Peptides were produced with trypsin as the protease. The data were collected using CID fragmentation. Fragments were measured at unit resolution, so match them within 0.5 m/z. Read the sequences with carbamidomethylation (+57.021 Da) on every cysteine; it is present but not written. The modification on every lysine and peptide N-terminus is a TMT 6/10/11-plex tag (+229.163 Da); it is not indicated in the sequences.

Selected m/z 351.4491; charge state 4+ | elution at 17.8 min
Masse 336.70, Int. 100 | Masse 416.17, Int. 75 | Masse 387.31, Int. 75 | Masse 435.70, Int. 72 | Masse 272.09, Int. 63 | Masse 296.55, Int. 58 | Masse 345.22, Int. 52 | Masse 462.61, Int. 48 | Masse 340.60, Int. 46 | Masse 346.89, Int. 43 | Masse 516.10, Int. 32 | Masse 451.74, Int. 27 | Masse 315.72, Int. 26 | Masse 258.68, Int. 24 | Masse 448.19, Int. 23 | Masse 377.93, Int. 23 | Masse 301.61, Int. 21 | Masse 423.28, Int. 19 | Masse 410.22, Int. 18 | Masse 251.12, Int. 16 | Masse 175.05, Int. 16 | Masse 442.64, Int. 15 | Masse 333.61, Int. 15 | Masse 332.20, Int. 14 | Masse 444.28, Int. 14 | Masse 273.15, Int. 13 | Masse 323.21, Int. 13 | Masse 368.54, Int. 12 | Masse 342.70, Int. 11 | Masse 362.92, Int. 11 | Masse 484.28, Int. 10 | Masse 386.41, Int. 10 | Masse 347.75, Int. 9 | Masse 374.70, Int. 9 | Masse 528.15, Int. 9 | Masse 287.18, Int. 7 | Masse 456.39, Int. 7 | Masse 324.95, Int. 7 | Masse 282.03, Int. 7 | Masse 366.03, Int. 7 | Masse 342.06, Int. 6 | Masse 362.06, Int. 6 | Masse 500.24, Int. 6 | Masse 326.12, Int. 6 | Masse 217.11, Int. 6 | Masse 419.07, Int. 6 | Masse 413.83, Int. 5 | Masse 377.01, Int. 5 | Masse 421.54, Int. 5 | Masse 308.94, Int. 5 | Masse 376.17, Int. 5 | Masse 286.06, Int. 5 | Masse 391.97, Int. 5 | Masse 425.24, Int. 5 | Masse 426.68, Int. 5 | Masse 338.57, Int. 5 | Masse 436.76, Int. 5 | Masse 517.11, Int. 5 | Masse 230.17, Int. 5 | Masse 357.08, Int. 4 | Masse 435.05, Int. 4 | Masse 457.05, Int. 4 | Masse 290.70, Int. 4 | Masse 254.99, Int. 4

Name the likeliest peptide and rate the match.
DRETRPFPR - very high, 99%

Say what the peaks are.
175.05 -> y1, 272.09 -> y2, 516.10 -> y4, 336.70 -> y5++, 387.31 -> y6++, 451.74 -> y7++, 345.22 -> b1, 251.12 -> b2++, 315.72 -> b3++, 444.28 -> b5++, 296.55 -> b5+++, 258.68 -> y4++ or y6+++, 346.89 -> precursor-H2O++++, 517.11 -> y4 isotope

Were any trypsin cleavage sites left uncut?
Count: 1. Location: after R2.

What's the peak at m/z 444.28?
The identity of the m/z 444.28 peak is b5++: the first 5 residues (DRETR), charge 2+.

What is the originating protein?
Kinesin-like protein KIF1A (Kif1a, P33173), residues 774 to 782.